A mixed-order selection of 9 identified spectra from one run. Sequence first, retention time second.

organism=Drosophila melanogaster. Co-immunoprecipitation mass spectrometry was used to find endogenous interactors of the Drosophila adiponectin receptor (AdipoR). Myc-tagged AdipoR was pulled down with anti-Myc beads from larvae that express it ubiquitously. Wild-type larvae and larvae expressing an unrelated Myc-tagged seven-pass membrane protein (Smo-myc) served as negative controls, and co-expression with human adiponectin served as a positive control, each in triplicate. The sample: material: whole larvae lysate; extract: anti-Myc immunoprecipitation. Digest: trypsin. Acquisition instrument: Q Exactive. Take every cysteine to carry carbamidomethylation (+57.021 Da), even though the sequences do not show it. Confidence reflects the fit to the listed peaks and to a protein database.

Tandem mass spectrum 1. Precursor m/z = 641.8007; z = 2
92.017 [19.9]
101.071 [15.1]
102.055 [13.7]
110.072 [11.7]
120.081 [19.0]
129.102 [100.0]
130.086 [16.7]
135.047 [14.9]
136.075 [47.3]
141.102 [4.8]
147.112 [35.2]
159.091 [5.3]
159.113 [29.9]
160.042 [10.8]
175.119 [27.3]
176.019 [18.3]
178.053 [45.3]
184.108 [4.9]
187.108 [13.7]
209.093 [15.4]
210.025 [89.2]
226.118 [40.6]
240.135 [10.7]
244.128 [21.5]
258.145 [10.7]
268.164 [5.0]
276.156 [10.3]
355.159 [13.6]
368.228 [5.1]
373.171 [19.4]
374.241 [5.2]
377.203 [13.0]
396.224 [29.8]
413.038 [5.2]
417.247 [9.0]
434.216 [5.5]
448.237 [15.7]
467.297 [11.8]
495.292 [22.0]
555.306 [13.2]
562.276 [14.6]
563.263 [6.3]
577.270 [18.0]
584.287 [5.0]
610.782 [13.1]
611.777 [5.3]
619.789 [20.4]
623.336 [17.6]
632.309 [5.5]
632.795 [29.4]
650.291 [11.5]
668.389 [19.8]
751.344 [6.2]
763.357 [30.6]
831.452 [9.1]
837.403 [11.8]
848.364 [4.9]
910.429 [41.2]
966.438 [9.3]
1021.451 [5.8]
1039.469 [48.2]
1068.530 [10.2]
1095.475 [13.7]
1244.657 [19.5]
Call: DKEFWEATEK
How sure: 99%
Peak assignments:
92.017 [19.9] = ?
101.071 [15.1] = ?
102.055 [13.7] = imm. E
110.072 [11.7] = ?
120.081 [19.0] = imm. F
129.102 [100.0] = y1-H2O
130.086 [16.7] = y1-NH3
135.047 [14.9] = ?
136.075 [47.3] = ?
141.102 [4.8] = ?
147.112 [35.2] = y1
159.091 [5.3] = imm. W
159.113 [29.9] = ?
160.042 [10.8] = ?
175.119 [27.3] = ?
176.019 [18.3] = ?
178.053 [45.3] = ?
184.108 [4.9] = ?
187.108 [13.7] = ?
209.093 [15.4] = ?
210.025 [89.2] = ?
226.118 [40.6] = b2-H2O
240.135 [10.7] = ?
244.128 [21.5] = b2
258.145 [10.7] = y2-H2O
268.164 [5.0] = ?
276.156 [10.3] = y2
355.159 [13.6] = b3-H2O
368.228 [5.1] = ?
373.171 [19.4] = b3
374.241 [5.2] = ?
377.203 [13.0] = y3
396.224 [29.8] = ?
413.038 [5.2] = ?
417.247 [9.0] = ?
434.216 [5.5] = ?
448.237 [15.7] = y4
467.297 [11.8] = ?
495.292 [22.0] = ?
555.306 [13.2] = ?
562.276 [14.6] = ?
563.263 [6.3] = ?
577.270 [18.0] = ?
584.287 [5.0] = y9 2+
610.782 [13.1] = ?
611.777 [5.3] = ?
619.789 [20.4] = ?
623.336 [17.6] = ?
632.309 [5.5] = ?
632.795 [29.4] = parent-H2O 2+
650.291 [11.5] = ?
668.389 [19.8] = ?
751.344 [6.2] = ?
763.357 [30.6] = y6
831.452 [9.1] = ?
837.403 [11.8] = ?
848.364 [4.9] = ?
910.429 [41.2] = y7
966.438 [9.3] = ?
1021.451 [5.8] = y8-H2O
1039.469 [48.2] = y8
1068.530 [10.2] = ?
1095.475 [13.7] = ?
1244.657 [19.5] = ?
RT (min): 79.5

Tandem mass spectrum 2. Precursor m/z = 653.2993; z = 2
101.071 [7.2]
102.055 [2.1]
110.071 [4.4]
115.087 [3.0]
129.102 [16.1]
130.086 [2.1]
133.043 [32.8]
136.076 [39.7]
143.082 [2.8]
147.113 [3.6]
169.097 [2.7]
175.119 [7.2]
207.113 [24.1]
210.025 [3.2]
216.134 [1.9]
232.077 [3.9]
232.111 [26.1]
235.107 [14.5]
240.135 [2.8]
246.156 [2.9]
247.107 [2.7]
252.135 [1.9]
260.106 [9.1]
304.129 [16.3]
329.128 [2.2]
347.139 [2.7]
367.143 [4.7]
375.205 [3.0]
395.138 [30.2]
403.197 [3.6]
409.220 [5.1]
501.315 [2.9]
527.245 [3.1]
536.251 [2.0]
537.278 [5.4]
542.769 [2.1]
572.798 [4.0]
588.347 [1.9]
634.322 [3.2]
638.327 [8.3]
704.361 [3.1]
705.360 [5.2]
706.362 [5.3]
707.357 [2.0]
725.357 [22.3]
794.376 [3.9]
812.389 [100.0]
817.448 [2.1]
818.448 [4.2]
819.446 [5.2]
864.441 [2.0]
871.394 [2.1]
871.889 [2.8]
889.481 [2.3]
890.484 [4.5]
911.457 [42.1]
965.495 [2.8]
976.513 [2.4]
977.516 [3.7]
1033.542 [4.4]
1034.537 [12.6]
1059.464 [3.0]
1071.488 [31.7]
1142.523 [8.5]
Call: YACVSSTQYAR
How sure: 99%
Peak assignments:
101.071 [7.2] = imm. Q
102.055 [2.1] = ?
110.071 [4.4] = ?
115.087 [3.0] = ?
129.102 [16.1] = ?
130.086 [2.1] = ?
133.043 [32.8] = imm. C(cam)
136.076 [39.7] = imm. Y
143.082 [2.8] = ?
147.113 [3.6] = ?
169.097 [2.7] = ?
175.119 [7.2] = y1
207.113 [24.1] = a2
210.025 [3.2] = ?
216.134 [1.9] = ?
232.077 [3.9] = internal AC
232.111 [26.1] = internal CV-CO
235.107 [14.5] = b2
240.135 [2.8] = ?
246.156 [2.9] = y2
247.107 [2.7] = ?
252.135 [1.9] = ?
260.106 [9.1] = internal CV
304.129 [16.3] = ?
329.128 [2.2] = internal CVS-H2O
347.139 [2.7] = internal CVS
367.143 [4.7] = a3
375.205 [3.0] = ?
395.138 [30.2] = b3
403.197 [3.6] = ?
409.220 [5.1] = y3
501.315 [2.9] = ?
527.245 [3.1] = y9-H2O 2+
536.251 [2.0] = y9 2+
537.278 [5.4] = y4
542.769 [2.1] = ?
572.798 [4.0] = ?
588.347 [1.9] = ?
634.322 [3.2] = ?
638.327 [8.3] = y5
704.361 [3.1] = ?
705.360 [5.2] = ?
706.362 [5.3] = ?
707.357 [2.0] = ?
725.357 [22.3] = y6
794.376 [3.9] = y7-H2O
812.389 [100.0] = y7
817.448 [2.1] = ?
818.448 [4.2] = ?
819.446 [5.2] = ?
864.441 [2.0] = ?
871.394 [2.1] = ?
871.889 [2.8] = ?
889.481 [2.3] = ?
890.484 [4.5] = ?
911.457 [42.1] = y8
965.495 [2.8] = ?
976.513 [2.4] = ?
977.516 [3.7] = ?
1033.542 [4.4] = ?
1034.537 [12.6] = ?
1059.464 [3.0] = ?
1071.488 [31.7] = y9
1142.523 [8.5] = y10
RT (min): 57.0

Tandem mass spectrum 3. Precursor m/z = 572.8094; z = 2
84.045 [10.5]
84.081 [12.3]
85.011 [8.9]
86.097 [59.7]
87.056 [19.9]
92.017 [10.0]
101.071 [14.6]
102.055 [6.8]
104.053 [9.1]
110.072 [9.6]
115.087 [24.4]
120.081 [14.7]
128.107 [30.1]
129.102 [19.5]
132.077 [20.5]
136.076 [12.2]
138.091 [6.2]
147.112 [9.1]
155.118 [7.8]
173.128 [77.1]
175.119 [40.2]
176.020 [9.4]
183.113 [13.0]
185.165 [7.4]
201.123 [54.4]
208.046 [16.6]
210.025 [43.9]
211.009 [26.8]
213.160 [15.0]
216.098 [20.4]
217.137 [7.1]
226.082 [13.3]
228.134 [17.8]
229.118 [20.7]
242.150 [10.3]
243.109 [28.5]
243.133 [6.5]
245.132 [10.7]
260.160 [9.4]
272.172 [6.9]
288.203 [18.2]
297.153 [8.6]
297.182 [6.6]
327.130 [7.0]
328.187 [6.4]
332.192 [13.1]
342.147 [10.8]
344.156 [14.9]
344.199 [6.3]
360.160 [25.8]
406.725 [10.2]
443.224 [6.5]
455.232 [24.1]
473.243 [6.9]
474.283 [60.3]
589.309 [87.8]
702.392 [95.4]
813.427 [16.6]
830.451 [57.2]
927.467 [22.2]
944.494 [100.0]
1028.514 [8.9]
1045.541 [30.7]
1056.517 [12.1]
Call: VTNQLDWIR
How sure: 99%
Peak assignments:
84.045 [10.5] = imm. Q-NH3
84.081 [12.3] = ?
85.011 [8.9] = ?
86.097 [59.7] = imm. L/I
87.056 [19.9] = imm. N
92.017 [10.0] = ?
101.071 [14.6] = imm. Q
102.055 [6.8] = ?
104.053 [9.1] = ?
110.072 [9.6] = ?
115.087 [24.4] = ?
120.081 [14.7] = ?
128.107 [30.1] = ?
129.102 [19.5] = ?
132.077 [20.5] = ?
136.076 [12.2] = ?
138.091 [6.2] = ?
147.112 [9.1] = ?
155.118 [7.8] = ?
173.128 [77.1] = a2
175.119 [40.2] = y1
176.020 [9.4] = ?
183.113 [13.0] = b2-H2O
185.165 [7.4] = ?
201.123 [54.4] = b2
208.046 [16.6] = ?
210.025 [43.9] = ?
211.009 [26.8] = ?
213.160 [15.0] = ?
216.098 [20.4] = internal TN
217.137 [7.1] = ?
226.082 [13.3] = ?
228.134 [17.8] = ?
229.118 [20.7] = internal LD
242.150 [10.3] = internal QL
243.109 [28.5] = internal NQ
243.133 [6.5] = ?
245.132 [10.7] = ?
260.160 [9.4] = ?
272.172 [6.9] = ?
288.203 [18.2] = y2
297.153 [8.6] = b3-H2O
297.182 [6.6] = ?
327.130 [7.0] = ?
328.187 [6.4] = ?
332.192 [13.1] = ?
342.147 [10.8] = ?
344.156 [14.9] = internal TNQ
344.199 [6.3] = ?
360.160 [25.8] = ?
406.725 [10.2] = y6-H2O 2+
443.224 [6.5] = b4
455.232 [24.1] = ?
473.243 [6.9] = ?
474.283 [60.3] = y3
589.309 [87.8] = y4
702.392 [95.4] = y5
813.427 [16.6] = y6-NH3
830.451 [57.2] = y6
927.467 [22.2] = y7-NH3
944.494 [100.0] = y7
1028.514 [8.9] = y8-NH3
1045.541 [30.7] = y8
1056.517 [12.1] = ?
RT (min): 103.0

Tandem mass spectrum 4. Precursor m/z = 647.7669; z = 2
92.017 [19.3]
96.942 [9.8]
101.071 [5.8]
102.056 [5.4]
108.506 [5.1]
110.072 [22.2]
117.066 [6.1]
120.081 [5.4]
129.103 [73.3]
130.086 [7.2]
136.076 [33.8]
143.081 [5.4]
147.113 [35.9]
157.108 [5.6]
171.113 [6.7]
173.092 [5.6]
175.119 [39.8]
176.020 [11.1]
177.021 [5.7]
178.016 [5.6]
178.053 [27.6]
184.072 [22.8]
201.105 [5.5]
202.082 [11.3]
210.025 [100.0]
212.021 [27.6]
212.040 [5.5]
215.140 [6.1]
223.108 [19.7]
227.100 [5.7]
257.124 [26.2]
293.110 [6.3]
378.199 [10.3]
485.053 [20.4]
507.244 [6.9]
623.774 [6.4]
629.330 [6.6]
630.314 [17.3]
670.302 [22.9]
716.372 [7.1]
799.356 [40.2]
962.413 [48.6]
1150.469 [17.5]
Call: GSGMYEYESGSK
How sure: 99%
Peak assignments:
92.017 [19.3] = ?
96.942 [9.8] = ?
101.071 [5.8] = ?
102.056 [5.4] = imm. E
108.506 [5.1] = ?
110.072 [22.2] = ?
117.066 [6.1] = a2
120.081 [5.4] = ?
129.103 [73.3] = y1-H2O
130.086 [7.2] = y1-NH3
136.076 [33.8] = imm. Y
143.081 [5.4] = ?
147.113 [35.9] = y1
157.108 [5.6] = ?
171.113 [6.7] = ?
173.092 [5.6] = ?
175.119 [39.8] = ?
176.020 [11.1] = ?
177.021 [5.7] = ?
178.016 [5.6] = ?
178.053 [27.6] = ?
184.072 [22.8] = b3-H2O
201.105 [5.5] = ?
202.082 [11.3] = b3
210.025 [100.0] = ?
212.021 [27.6] = ?
212.040 [5.5] = ?
215.140 [6.1] = ?
223.108 [19.7] = ?
227.100 [5.7] = ?
257.124 [26.2] = ?
293.110 [6.3] = ?
378.199 [10.3] = y4
485.053 [20.4] = ?
507.244 [6.9] = y5
623.774 [6.4] = ?
629.330 [6.6] = ?
630.314 [17.3] = ?
670.302 [22.9] = y6
716.372 [7.1] = ?
799.356 [40.2] = y7
962.413 [48.6] = y8
1150.469 [17.5] = y10
RT (min): 56.6

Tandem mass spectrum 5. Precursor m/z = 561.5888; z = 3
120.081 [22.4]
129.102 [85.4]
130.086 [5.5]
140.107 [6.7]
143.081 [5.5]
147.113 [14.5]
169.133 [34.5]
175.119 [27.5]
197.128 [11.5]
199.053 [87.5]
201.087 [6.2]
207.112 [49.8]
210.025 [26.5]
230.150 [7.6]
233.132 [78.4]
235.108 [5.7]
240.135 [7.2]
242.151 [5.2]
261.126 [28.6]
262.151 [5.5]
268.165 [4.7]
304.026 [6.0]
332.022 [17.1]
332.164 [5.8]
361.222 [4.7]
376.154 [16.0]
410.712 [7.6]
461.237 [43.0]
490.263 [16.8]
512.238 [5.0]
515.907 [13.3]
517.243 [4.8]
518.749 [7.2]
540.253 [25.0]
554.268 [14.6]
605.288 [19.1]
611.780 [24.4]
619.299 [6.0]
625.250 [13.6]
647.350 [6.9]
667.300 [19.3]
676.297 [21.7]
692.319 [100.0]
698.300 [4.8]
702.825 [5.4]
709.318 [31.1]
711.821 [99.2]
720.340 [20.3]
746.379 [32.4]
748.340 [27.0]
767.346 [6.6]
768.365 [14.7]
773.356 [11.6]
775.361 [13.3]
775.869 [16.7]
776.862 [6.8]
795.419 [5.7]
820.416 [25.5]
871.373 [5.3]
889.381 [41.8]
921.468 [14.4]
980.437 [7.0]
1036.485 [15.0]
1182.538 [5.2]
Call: M[+15.9949]LAEDADTKSDEVSR
How sure: 99%
Peak assignments:
120.081 [22.4] = ?
129.102 [85.4] = ?
130.086 [5.5] = ?
140.107 [6.7] = ?
143.081 [5.5] = ?
147.113 [14.5] = ?
169.133 [34.5] = ?
175.119 [27.5] = y1
197.128 [11.5] = b2-CH4SO
199.053 [87.5] = ?
201.087 [6.2] = internal AE
207.112 [49.8] = ?
210.025 [26.5] = ?
230.150 [7.6] = internal TK
233.132 [78.4] = a2
235.108 [5.7] = ?
240.135 [7.2] = ?
242.151 [5.2] = ?
261.126 [28.6] = b2
262.151 [5.5] = y2
268.165 [4.7] = b3-CH4SO
304.026 [6.0] = ?
332.022 [17.1] = ?
332.164 [5.8] = b3
361.222 [4.7] = y3
376.154 [16.0] = ?
410.712 [7.6] = y7 2+
461.237 [43.0] = y8 2+
490.263 [16.8] = y4
512.238 [5.0] = b5-CH4SO
515.907 [13.3] = ?
517.243 [4.8] = ?
518.749 [7.2] = y9 2+
540.253 [25.0] = parent-CH4SO 3+
554.268 [14.6] = y10 2+
605.288 [19.1] = y5
611.780 [24.4] = y11 2+
619.299 [6.0] = ?
625.250 [13.6] = ?
647.350 [6.9] = ?
667.300 [19.3] = y12-H2O 2+
676.297 [21.7] = y12 2+
692.319 [100.0] = y6
698.300 [4.8] = b7-CH4SO
702.825 [5.4] = ?
709.318 [31.1] = ?
711.821 [99.2] = y13 2+
720.340 [20.3] = ?
746.379 [32.4] = ?
748.340 [27.0] = ?
767.346 [6.6] = ?
768.365 [14.7] = y14 2+
773.356 [11.6] = ?
775.361 [13.3] = ?
775.869 [16.7] = ?
776.862 [6.8] = ?
795.419 [5.7] = ?
820.416 [25.5] = y7
871.373 [5.3] = ?
889.381 [41.8] = ?
921.468 [14.4] = y8
980.437 [7.0] = ?
1036.485 [15.0] = y9
1182.538 [5.2] = ?
RT (min): 45.5

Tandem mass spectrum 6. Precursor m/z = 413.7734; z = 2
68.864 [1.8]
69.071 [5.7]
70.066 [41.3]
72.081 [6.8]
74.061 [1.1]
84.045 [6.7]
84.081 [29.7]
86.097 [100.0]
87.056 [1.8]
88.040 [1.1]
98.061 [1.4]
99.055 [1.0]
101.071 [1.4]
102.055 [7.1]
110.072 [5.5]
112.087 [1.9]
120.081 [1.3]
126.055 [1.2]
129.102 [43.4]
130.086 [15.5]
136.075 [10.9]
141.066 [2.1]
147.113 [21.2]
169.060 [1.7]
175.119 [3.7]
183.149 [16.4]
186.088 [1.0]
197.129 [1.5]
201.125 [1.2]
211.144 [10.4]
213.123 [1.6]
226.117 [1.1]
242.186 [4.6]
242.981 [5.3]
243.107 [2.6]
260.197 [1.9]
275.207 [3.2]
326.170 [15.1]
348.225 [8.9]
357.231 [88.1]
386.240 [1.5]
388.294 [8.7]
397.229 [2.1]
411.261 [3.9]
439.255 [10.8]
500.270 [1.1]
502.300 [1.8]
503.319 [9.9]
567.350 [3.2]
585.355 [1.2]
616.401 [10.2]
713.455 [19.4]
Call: IPLDLKK
How sure: 99%
Peak assignments:
68.864 [1.8] = ?
69.071 [5.7] = ?
70.066 [41.3] = imm. P
72.081 [6.8] = ?
74.061 [1.1] = ?
84.045 [6.7] = ?
84.081 [29.7] = imm. K-NH3
86.097 [100.0] = imm. L/I
87.056 [1.8] = ?
88.040 [1.1] = imm. D
98.061 [1.4] = ?
99.055 [1.0] = ?
101.071 [1.4] = ?
102.055 [7.1] = ?
110.072 [5.5] = ?
112.087 [1.9] = ?
120.081 [1.3] = ?
126.055 [1.2] = ?
129.102 [43.4] = y1-H2O
130.086 [15.5] = y1-NH3
136.075 [10.9] = ?
141.066 [2.1] = ?
147.113 [21.2] = y1
169.060 [1.7] = ?
175.119 [3.7] = ?
183.149 [16.4] = a2
186.088 [1.0] = ?
197.129 [1.5] = ?
201.125 [1.2] = ?
211.144 [10.4] = b2
213.123 [1.6] = ?
226.117 [1.1] = ?
242.186 [4.6] = internal LK
242.981 [5.3] = ?
243.107 [2.6] = ?
260.197 [1.9] = ?
275.207 [3.2] = y2
326.170 [15.1] = internal PLD
348.225 [8.9] = y6-H2O 2+
357.231 [88.1] = y6 2+
386.240 [1.5] = ?
388.294 [8.7] = y3
397.229 [2.1] = ?
411.261 [3.9] = a4
439.255 [10.8] = b4
500.270 [1.1] = ?
502.300 [1.8] = ?
503.319 [9.9] = y4
567.350 [3.2] = internal PLDLK
585.355 [1.2] = ?
616.401 [10.2] = y5
713.455 [19.4] = y6
RT (min): 54.6

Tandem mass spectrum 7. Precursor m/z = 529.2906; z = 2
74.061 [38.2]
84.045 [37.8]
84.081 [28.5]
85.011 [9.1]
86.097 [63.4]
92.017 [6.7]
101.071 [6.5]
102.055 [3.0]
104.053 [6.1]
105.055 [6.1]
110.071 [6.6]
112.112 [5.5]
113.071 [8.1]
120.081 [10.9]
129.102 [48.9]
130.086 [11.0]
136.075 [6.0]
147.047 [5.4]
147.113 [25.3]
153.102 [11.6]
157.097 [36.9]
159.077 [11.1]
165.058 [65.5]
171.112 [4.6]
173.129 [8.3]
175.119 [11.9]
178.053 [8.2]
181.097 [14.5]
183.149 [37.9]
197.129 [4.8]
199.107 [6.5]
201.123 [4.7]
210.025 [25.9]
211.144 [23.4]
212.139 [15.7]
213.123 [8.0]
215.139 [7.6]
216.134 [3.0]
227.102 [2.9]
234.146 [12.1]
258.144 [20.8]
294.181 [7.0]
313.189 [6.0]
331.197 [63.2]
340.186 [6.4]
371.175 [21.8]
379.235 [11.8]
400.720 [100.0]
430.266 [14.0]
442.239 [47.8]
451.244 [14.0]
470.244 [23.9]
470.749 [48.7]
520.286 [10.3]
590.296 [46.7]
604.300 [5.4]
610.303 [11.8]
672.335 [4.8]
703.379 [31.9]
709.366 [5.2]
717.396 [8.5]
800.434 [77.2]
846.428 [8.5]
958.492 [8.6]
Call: VGTPICVPSK
How sure: 99%
Peak assignments:
74.061 [38.2] = imm. T
84.045 [37.8] = ?
84.081 [28.5] = imm. K-NH3
85.011 [9.1] = ?
86.097 [63.4] = imm. L/I
92.017 [6.7] = ?
101.071 [6.5] = ?
102.055 [3.0] = ?
104.053 [6.1] = ?
105.055 [6.1] = ?
110.071 [6.6] = ?
112.112 [5.5] = ?
113.071 [8.1] = ?
120.081 [10.9] = ?
129.102 [48.9] = a2
130.086 [11.0] = y1-NH3
136.075 [6.0] = ?
147.047 [5.4] = ?
147.113 [25.3] = y1
153.102 [11.6] = ?
157.097 [36.9] = b2
159.077 [11.1] = internal GT
165.058 [65.5] = ?
171.112 [4.6] = internal TP-CO
173.129 [8.3] = ?
175.119 [11.9] = ?
178.053 [8.2] = ?
181.097 [14.5] = internal TP-H2O
183.149 [37.9] = internal PI-CO
197.129 [4.8] = internal VP
199.107 [6.5] = internal TP
201.123 [4.7] = ?
210.025 [25.9] = ?
211.144 [23.4] = internal PI
212.139 [15.7] = ?
213.123 [8.0] = ?
215.139 [7.6] = ?
216.134 [3.0] = y2-H2O
227.102 [2.9] = ?
234.146 [12.1] = y2
258.144 [20.8] = b3
294.181 [7.0] = ?
313.189 [6.0] = y3-H2O
331.197 [63.2] = y3
340.186 [6.4] = ?
371.175 [21.8] = internal PIC
379.235 [11.8] = ?
400.720 [100.0] = y7 2+
430.266 [14.0] = y4
442.239 [47.8] = y8-H2O 2+
451.244 [14.0] = y8 2+
470.244 [23.9] = internal PICV
470.749 [48.7] = y9-H2O 2+
520.286 [10.3] = parent-H2O 2+
590.296 [46.7] = y5
604.300 [5.4] = ?
610.303 [11.8] = b6-H2O
672.335 [4.8] = ?
703.379 [31.9] = y6
709.366 [5.2] = b7-H2O
717.396 [8.5] = ?
800.434 [77.2] = y7
846.428 [8.5] = ?
958.492 [8.6] = ?
RT (min): 66.9

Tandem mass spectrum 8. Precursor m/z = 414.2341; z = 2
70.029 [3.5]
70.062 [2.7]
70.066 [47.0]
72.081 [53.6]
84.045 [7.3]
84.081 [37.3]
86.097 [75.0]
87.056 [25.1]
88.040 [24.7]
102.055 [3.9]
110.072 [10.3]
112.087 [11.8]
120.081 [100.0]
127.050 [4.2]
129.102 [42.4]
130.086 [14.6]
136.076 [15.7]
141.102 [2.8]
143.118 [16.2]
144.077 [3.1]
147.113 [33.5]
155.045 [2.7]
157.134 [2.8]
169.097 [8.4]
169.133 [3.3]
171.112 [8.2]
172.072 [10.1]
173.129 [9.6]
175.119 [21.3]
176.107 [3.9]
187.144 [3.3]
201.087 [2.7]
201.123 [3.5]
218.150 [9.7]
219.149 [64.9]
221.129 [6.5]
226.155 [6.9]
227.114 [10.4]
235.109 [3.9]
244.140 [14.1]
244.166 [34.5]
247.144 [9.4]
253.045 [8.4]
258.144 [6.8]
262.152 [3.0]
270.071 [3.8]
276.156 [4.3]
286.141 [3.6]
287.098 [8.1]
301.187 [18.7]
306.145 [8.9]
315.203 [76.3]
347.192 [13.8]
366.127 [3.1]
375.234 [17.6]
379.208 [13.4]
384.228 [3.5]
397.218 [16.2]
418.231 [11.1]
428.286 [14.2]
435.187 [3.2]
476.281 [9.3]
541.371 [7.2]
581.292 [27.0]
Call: NGDLLPAK
How sure: 99%
Peak assignments:
70.029 [3.5] = ?
70.062 [2.7] = ?
70.066 [47.0] = imm. P
72.081 [53.6] = ?
84.045 [7.3] = ?
84.081 [37.3] = imm. K-NH3
86.097 [75.0] = imm. L/I
87.056 [25.1] = a1
88.040 [24.7] = imm. D
102.055 [3.9] = ?
110.072 [10.3] = ?
112.087 [11.8] = ?
120.081 [100.0] = ?
127.050 [4.2] = ?
129.102 [42.4] = y1-H2O
130.086 [14.6] = y1-NH3
136.076 [15.7] = ?
141.102 [2.8] = ?
143.118 [16.2] = ?
144.077 [3.1] = a2
147.113 [33.5] = y1
155.045 [2.7] = b2-NH3
157.134 [2.8] = ?
169.097 [8.4] = ?
169.133 [3.3] = ?
171.112 [8.2] = ?
172.072 [10.1] = b2
173.129 [9.6] = ?
175.119 [21.3] = ?
176.107 [3.9] = ?
187.144 [3.3] = ?
201.087 [2.7] = ?
201.123 [3.5] = y2-NH3
218.150 [9.7] = y2
219.149 [64.9] = ?
221.129 [6.5] = ?
226.155 [6.9] = ?
227.114 [10.4] = ?
235.109 [3.9] = ?
244.140 [14.1] = ?
244.166 [34.5] = ?
247.144 [9.4] = ?
253.045 [8.4] = ?
258.144 [6.8] = ?
262.152 [3.0] = ?
270.071 [3.8] = b3-NH3
276.156 [4.3] = ?
286.141 [3.6] = internal GDL
287.098 [8.1] = b3
301.187 [18.7] = ?
306.145 [8.9] = ?
315.203 [76.3] = y3
347.192 [13.8] = ?
366.127 [3.1] = ?
375.234 [17.6] = ?
379.208 [13.4] = ?
384.228 [3.5] = ?
397.218 [16.2] = ?
418.231 [11.1] = ?
428.286 [14.2] = y4
435.187 [3.2] = ?
476.281 [9.3] = ?
541.371 [7.2] = y5
581.292 [27.0] = ?
RT (min): 49.1

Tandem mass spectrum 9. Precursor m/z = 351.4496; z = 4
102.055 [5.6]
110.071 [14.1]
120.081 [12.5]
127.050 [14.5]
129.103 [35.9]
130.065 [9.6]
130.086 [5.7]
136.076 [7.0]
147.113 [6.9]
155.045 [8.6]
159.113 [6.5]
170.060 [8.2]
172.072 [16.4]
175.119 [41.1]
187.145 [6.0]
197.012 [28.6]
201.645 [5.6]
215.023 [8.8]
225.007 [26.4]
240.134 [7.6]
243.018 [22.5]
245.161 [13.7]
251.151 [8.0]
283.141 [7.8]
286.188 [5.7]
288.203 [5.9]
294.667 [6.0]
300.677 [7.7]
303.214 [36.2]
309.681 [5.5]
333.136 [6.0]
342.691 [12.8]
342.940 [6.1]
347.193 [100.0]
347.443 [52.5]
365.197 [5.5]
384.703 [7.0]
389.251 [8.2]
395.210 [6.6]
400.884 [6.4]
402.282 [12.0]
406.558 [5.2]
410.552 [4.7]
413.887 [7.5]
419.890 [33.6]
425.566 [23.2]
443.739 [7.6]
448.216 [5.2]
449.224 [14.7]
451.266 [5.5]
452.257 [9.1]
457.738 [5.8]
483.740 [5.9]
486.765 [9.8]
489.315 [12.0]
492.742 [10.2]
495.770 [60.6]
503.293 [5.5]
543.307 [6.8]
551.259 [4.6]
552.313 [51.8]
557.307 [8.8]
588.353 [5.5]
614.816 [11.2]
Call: KGNLSREESVKR
How sure: 99%
Peak assignments:
102.055 [5.6] = imm. E
110.071 [14.1] = ?
120.081 [12.5] = ?
127.050 [14.5] = ?
129.103 [35.9] = ?
130.065 [9.6] = ?
130.086 [5.7] = ?
136.076 [7.0] = ?
147.113 [6.9] = ?
155.045 [8.6] = ?
159.113 [6.5] = ?
170.060 [8.2] = ?
172.072 [16.4] = internal GN
175.119 [41.1] = y1
187.145 [6.0] = ?
197.012 [28.6] = ?
201.645 [5.6] = y3 2+
215.023 [8.8] = ?
225.007 [26.4] = ?
240.134 [7.6] = ?
243.018 [22.5] = ?
245.161 [13.7] = y4 2+
251.151 [8.0] = ?
283.141 [7.8] = b3-NH3
286.188 [5.7] = y2-NH3
288.203 [5.9] = ?
294.667 [6.0] = ?
300.677 [7.7] = y5-H2O 2+
303.214 [36.2] = y2
309.681 [5.5] = y5 2+
333.136 [6.0] = ?
342.691 [12.8] = ?
342.940 [6.1] = ?
347.193 [100.0] = parent-NH3 4+
347.443 [52.5] = parent-NH3 4+ isotope
365.197 [5.5] = y6-H2O 2+
384.703 [7.0] = b7-NH3 2+
389.251 [8.2] = ?
395.210 [6.6] = ?
400.884 [6.4] = ?
402.282 [12.0] = y3
406.558 [5.2] = y10 3+
410.552 [4.7] = ?
413.887 [7.5] = ?
419.890 [33.6] = ?
425.566 [23.2] = y11 3+
443.739 [7.6] = y7-NH3 2+
448.216 [5.2] = ?
449.224 [14.7] = b8-NH3 2+
451.266 [5.5] = ?
452.257 [9.1] = y7 2+
457.738 [5.8] = b8 2+
483.740 [5.9] = ?
486.765 [9.8] = y8-H2O 2+
489.315 [12.0] = y4
492.742 [10.2] = b9-NH3 2+
495.770 [60.6] = y8 2+
503.293 [5.5] = ?
543.307 [6.8] = y9-H2O 2+
551.259 [4.6] = ?
552.313 [51.8] = y9 2+
557.307 [8.8] = ?
588.353 [5.5] = ?
614.816 [11.2] = ?
RT (min): 57.2